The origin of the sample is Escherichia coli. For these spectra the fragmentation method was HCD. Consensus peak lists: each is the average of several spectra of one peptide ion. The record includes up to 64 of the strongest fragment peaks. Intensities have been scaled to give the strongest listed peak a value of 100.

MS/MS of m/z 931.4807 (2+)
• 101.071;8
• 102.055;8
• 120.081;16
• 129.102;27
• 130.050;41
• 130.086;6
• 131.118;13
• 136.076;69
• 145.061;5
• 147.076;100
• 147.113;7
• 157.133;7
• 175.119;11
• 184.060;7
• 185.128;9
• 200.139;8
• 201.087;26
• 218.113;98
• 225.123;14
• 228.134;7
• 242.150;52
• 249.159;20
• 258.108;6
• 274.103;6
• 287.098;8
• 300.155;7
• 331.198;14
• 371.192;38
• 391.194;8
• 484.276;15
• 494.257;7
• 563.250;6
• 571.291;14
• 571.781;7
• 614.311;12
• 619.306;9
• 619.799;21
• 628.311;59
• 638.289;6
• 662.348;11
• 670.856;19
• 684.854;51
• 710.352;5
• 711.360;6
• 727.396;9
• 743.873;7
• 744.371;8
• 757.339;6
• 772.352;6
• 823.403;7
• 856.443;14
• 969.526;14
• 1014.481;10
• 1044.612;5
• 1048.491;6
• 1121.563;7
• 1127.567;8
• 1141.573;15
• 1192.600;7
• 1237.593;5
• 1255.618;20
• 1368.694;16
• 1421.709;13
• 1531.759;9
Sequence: LQELKDELGDNLYIAQ
Probability: 0.99
Calculated mass: 1860.9469 Da
Bonds covered: 12 of 15
Protein: NADP-dependent 3-hydroxy acid dehydrogenase YdfG (ydfG, P39831)
Residues: 37-52
Organism: Escherichia coli
Fragment annotation:
147.08  y(1)
218.11  y(2)
331.20  y(3)
494.26  y(4)
242.15  b(2)
371.19  b(3)
484.28  b(4)
727.40  b(6)
856.44  b(7)
969.53  b(8)
1141.57  b(10)
571.29  b(10)++
1255.62  b(11)
628.31  b(11)++
1368.69  b(12)
684.85  b(12)++
1531.76  b(13)
130.05  y(1)-NH3
201.09  y(2)-NH3
225.12  b(2)-NH3
619.31  b(11)-H2O++
619.80  b(11)-NH3++
157.13  IA-CO internal
185.13  IA internal
200.14  NL-CO internal
228.13  NL internal
258.11  QE internal
287.10  GDN internal
300.16  ELG internal
391.19  NLY internal
101.07  imm(Q)
102.06  imm(E)
136.08  imm(Y)